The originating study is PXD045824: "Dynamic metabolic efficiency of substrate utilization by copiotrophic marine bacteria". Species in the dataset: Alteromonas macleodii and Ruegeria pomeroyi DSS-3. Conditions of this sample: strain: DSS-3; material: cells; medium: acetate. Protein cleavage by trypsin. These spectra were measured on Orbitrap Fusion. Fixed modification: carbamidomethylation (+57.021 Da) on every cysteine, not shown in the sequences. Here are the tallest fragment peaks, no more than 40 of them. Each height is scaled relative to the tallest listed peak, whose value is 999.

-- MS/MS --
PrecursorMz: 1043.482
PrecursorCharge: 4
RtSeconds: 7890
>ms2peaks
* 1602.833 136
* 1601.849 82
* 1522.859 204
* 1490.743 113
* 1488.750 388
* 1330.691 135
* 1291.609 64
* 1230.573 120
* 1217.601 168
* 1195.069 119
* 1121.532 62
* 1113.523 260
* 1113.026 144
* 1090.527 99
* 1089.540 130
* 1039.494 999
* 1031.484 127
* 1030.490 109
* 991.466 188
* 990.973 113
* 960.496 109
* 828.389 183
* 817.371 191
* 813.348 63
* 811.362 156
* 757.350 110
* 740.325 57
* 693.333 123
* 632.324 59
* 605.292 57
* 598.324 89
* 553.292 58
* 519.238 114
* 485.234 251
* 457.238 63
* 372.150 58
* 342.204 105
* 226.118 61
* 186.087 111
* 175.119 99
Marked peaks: 605.292 [y5]; 817.371 [y7]; 1291.609 [y12]; 990.973 [y18^2+]; 1039.494 [y19^2+]; 693.333 [y19^3+]; 1113.026 [y20^2+]; 757.350 [b8]; 828.389 [b9]; 1030.490 [y19-H2O^2+]; 740.325 [b8-NH3]; 811.362 [b9-NH3]; 991.466 [y18^2+ M+1]; 1113.523 [y20^2+ M+1]
Rank 1: AADGTNNLAPYSFFN(+0.98)GAAYFPPQVMFSTTGSKPDQDNTK (40%); else AADGTNNLAPYSFFNGAAYFPPQVMFSTTGSKPDQDNTK selected as M+1 (15%)
Neutral mass: 4169.899 Da